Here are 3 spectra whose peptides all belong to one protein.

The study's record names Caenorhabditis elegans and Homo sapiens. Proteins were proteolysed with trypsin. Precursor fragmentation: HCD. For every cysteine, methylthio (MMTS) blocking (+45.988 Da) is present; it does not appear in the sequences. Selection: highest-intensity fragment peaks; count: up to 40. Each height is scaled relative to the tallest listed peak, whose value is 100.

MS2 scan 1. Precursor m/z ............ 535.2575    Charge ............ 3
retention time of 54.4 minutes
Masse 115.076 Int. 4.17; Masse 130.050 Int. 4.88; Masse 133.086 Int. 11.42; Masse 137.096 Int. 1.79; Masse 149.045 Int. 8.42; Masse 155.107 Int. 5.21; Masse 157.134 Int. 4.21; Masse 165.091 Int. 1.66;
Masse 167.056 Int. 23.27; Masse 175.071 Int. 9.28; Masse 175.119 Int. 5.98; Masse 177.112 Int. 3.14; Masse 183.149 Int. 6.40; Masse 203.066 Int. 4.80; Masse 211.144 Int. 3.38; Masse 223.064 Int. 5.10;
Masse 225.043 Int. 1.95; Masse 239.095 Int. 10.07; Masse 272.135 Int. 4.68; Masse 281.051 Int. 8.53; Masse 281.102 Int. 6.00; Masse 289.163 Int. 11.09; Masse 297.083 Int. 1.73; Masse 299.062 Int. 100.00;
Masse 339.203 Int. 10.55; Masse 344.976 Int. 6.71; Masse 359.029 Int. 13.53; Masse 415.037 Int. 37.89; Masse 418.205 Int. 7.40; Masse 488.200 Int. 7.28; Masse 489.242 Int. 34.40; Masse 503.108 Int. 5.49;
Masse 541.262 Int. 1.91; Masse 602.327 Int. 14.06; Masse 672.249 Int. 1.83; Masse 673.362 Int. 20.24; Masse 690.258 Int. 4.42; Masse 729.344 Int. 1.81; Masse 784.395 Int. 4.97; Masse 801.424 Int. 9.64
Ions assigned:
175.071: a2
175.119: y1
203.066: b2
272.135: y2-NH3
289.163: y2
339.203: internal PIQ
418.205: y3
488.200: internal PIQC
489.242: y4
541.262: b5
602.327: y5
672.249: b6-H2O
673.362: y6
690.258: b6
729.344: internal PIQCIQ
784.395: y7-NH3
801.424: y7
Proposed sequence: DSPIQCIQAIAENR
Confidence: secure, 99%
Not ruled out: nothing close

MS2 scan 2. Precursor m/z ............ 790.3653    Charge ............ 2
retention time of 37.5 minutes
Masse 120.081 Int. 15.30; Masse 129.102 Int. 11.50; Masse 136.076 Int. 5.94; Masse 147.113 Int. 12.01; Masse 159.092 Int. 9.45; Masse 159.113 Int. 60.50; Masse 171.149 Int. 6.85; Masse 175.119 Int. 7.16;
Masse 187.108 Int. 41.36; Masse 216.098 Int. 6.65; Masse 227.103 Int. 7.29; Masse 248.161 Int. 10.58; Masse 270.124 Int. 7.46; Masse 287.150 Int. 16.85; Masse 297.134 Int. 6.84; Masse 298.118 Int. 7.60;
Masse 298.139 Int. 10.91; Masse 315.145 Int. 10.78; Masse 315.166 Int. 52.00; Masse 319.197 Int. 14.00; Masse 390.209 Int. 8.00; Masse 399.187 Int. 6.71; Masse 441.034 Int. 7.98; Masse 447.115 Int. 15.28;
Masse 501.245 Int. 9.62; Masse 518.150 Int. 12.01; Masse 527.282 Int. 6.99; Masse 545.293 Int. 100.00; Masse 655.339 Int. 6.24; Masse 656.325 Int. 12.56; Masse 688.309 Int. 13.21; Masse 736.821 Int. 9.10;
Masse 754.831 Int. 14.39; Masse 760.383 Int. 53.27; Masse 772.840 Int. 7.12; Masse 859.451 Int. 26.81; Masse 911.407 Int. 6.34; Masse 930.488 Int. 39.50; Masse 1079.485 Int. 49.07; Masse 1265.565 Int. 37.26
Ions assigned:
129.102: y1-H2O
147.113: y1
159.092: immonium W
159.113: a2
187.108: b2
216.098: internal SQ
227.103: internal PE
248.161: y2
287.150: internal QW-CO
298.139: b3-NH3
315.145: internal QW
315.166: b3
319.197: y3
399.187: internal PEAT
501.245: b4
527.282: y5-H2O
545.293: y5
655.339: y6-H2O
656.325: y6-NH3
688.309: y12-H2O++
760.383: y7
859.451: y8
930.488: y9
1079.485: y10
1265.565: y11
Proposed sequence: SVQWCAVSQPEATK
Confidence: secure, 99%
Not ruled out: nothing close

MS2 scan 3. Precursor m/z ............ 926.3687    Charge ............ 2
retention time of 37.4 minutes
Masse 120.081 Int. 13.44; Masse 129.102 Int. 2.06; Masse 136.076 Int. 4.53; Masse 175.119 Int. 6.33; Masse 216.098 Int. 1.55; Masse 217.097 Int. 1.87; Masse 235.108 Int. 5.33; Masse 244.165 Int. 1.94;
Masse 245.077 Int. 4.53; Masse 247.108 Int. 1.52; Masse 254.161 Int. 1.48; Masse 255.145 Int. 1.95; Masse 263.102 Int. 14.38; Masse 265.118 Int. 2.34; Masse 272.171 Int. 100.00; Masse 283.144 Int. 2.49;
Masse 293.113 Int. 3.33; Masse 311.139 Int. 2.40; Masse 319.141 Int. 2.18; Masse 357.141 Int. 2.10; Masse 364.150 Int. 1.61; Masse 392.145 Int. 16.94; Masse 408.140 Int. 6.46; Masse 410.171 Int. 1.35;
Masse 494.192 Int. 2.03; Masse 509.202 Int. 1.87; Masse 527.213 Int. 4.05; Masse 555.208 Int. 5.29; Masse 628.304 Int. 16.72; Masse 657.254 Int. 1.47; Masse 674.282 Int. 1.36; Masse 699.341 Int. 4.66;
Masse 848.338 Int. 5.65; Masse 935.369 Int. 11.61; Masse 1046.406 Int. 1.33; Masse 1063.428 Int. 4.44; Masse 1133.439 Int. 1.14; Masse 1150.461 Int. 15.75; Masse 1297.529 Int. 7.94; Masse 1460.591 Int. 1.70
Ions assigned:
120.081: immonium F
136.076: immonium Y
175.119: y1
216.098: internal SQ
235.108: a2
245.077: internal DE
254.161: y2-H2O
255.145: y2-NH3
263.102: b2
265.118: internal EY-CO
272.171: y2
283.144: internal YF-CO
293.113: internal EY
311.139: internal YF
357.141: internal PGSD
364.150: a3
392.145: b3
408.140: internal DEY
527.213: a4
555.208: b4
628.304: y6
699.341: y7
848.338: y8
935.369: y9
1046.406: y10-NH3
1063.428: y10
1133.439: y11-NH3
1150.461: y11
1297.529: y12
1460.591: y13
Proposed sequence: FDEYFSQSCAPGSDPR
Confidence: secure, 99%
Not ruled out: nothing close

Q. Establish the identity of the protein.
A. Lactotransferrin (LTF, P02788, Homo sapiens).

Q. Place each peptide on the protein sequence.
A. SVQWCAVSQPEATK (24-37), DSPIQCIQAIAENR (59-72), FDEYFSQSCAPGSDPR (504-519).

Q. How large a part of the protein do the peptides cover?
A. 6% coverage, from 44 of 710 residues.